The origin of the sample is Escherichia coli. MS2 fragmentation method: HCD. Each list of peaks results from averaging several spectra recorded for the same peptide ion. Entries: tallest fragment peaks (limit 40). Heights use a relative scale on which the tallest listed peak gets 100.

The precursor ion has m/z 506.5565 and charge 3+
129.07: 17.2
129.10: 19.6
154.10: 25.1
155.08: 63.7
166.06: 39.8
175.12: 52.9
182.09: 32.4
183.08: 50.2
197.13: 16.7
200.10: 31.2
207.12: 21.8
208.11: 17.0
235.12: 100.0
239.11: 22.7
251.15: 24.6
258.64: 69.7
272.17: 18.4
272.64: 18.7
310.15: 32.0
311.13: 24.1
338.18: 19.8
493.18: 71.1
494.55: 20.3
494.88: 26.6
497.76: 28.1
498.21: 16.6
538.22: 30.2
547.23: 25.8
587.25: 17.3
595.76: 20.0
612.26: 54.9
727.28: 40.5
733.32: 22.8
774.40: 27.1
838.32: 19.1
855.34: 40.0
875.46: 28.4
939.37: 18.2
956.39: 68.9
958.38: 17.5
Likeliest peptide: QAQPHTQDNC[Carbamidomethyl]YR, probability 0.99
Monoisotopic mass: 1516.6477 Da; Intensity explained: 54%; Cleavages seen: 9 of 11; Protein's organism: Escherichia coli; Order not shown by the fragments: Q1-A2, N9-C10
Matched peaks: y1 (175.12), b2-H2O (182.09), b2-NH3 (183.08), b2 (200.10), int(PH-CO) (207.12), int(PH) (235.12), int(HT) (239.11), b5-H2O++ (272.64), b3-H2O (310.15), b3-NH3 (311.13), y2 (338.18), y8-H2O++ (538.22), y8++ (547.23), y9++ (595.76), y4 (612.26), y5 (727.28), y6-NH3 (838.32), y6 (855.34), y7 (956.39)